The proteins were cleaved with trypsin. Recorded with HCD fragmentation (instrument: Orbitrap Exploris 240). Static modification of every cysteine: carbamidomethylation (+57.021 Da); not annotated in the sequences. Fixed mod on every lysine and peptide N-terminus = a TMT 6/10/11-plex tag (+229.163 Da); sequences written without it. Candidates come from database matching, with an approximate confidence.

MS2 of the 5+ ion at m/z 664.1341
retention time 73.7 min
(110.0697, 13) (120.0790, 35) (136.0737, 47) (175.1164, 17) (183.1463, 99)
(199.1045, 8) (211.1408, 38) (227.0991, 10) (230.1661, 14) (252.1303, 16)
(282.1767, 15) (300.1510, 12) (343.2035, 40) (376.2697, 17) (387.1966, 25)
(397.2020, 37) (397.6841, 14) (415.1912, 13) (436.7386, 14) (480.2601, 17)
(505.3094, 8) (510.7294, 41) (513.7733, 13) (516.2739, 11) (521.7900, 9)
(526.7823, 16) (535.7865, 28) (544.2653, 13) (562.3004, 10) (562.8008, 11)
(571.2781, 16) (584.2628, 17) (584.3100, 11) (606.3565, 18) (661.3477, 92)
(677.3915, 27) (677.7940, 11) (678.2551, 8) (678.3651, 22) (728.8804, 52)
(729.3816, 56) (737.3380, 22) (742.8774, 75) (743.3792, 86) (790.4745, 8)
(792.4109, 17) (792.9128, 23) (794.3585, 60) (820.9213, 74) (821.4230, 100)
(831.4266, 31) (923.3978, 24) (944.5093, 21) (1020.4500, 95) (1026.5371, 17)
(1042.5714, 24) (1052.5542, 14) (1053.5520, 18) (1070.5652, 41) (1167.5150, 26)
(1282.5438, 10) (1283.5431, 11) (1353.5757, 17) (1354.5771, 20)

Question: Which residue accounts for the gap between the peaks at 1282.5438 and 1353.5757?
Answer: A difference of 71.0319 is observed; it matches alanine (A), residue mass 71.0371.

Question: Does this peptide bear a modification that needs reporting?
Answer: No, nothing to report.

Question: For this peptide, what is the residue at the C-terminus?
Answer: R, arginine.

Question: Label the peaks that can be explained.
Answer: 110.0697 imm(H) | 120.0790 imm(F) | 136.0737 imm(Y) | 175.1164 y1 | 183.1463 int IP-28 | 199.1045 int PT | 211.1408 int IP | 227.0991 int EP | 230.1661 tag ion | 252.1303 int PPG | 282.1767 int PIA | 300.1510 int IAD | 343.2035 y3 | 397.2020 int PIAD | 397.6841 y7^2+ | 415.1912 int PPGY | 436.7386 b5^2+ | 480.2601 y4 | 510.7294 y9^2+ | 526.7823 b7-18^2+ | 535.7865 b7^2+ | 544.2653 int PIADF | 571.2781 int PPGYVG | 584.2628 y10^2+ | 584.3100 b8^2+ | 661.3477 b10^2+ | 678.2551 int PEGPCH | 678.3651 b3 | 737.3380 y6 | 742.8774 b11^2+ | 743.3792 b11^2+ M+1 | 792.4109 b12^2+ | 792.9128 b12^2+ M+1 | 794.3585 y7 | 820.9213 b13^2+ | 821.4230 b13^2+ M+1 | 923.3978 y8 | 1020.4500 y9 | 1042.5714 a7 | 1052.5542 b7-18 | 1053.5520 b7-18 M+1 | 1070.5652 b7 | 1167.5150 y10 | 1282.5438 y11 | 1283.5431 y11 M+1 | 1353.5757 y12 | 1354.5771 y12 M+1

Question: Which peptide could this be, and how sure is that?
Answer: YREPPPTPPGYVGIPIADFPEGPCHPAR, confident, 99%
Further peaks fit a co-eluting peptide: IGEGSTGIVCIATEK, charge 3, m/z 665.03; its peaks: 376.2697 y1 | 505.3094 y2 | 606.3565 y3 | 677.3915 y4 | 790.4745 y5 | 831.4266 b7 | 944.5093 b8